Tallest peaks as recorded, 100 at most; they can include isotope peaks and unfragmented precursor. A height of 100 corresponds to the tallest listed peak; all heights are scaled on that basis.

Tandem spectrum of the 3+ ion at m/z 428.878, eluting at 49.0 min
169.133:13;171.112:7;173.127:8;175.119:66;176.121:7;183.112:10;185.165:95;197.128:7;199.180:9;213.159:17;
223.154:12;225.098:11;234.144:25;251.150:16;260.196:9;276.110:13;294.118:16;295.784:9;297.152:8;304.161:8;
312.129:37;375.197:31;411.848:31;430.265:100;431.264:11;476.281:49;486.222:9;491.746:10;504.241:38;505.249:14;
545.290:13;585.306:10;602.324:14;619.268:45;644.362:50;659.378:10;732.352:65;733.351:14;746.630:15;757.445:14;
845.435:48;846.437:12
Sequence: GASSHLLDEAER - high
Modified residues: none; Chemical formula: C52H85N17O21; Matched intensity: 41%; Bonds covered: 8 of 11; Residues the ladder does not order: G1-S4
Peak annotations: {"175.119": "y1", "304.161": "y2", "375.197": "y3", "504.241": "y4", "619.268": "y5", "732.352": "y6", "845.435": "y7", "491.746": "y8^2", "294.118": "internal-SSH-H2O", "312.129": "internal-SSH", "176.121": "y1+i", "505.249": "y4+i", "733.351": "y6+i", "846.437": "y7+i"}

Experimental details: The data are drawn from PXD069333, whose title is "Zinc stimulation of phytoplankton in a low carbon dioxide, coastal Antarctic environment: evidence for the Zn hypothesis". Digest: trypsin. Mass spectrometer: Orbitrap Fusion.